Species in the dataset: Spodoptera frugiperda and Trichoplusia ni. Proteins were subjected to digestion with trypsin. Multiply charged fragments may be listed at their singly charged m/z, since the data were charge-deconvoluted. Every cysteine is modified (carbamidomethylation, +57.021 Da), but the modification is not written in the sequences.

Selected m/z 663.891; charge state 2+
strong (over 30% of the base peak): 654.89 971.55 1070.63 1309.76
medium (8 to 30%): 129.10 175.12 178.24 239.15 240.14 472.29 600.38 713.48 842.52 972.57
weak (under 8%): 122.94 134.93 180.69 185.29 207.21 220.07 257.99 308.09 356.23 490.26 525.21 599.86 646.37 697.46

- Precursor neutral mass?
  1325.767 Da. Working: subtract the proton mass 1.00728 from the m/z, then multiply by 2.

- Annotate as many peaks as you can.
  - 1070.63: y9
- 654.89: precursor-H2O++
- 971.55: y8
- 472.29: y4
- 842.52: y7
- 713.48: y6
- 240.14: b2-NH3
- 239.15: b2-H2O
- 175.12: y1
- 600.38: y5
- 356.23: b3
- 599.86: y10++

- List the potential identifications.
  - QKVEELKPSLR (confidence 0.99)

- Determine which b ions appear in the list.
  b3.

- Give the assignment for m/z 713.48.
  Ion: y6. m/z: 713.48. Corresponds to the last 6 residues (LKPSLR), charge 1+.

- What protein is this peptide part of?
  Signal recognition particle subunit SRP68 (LOC118264235, A0A2H1WXZ3, Spodoptera frugiperda), residues 211 to 221; the same sequence is also encoded elsewhere (other genes: 1).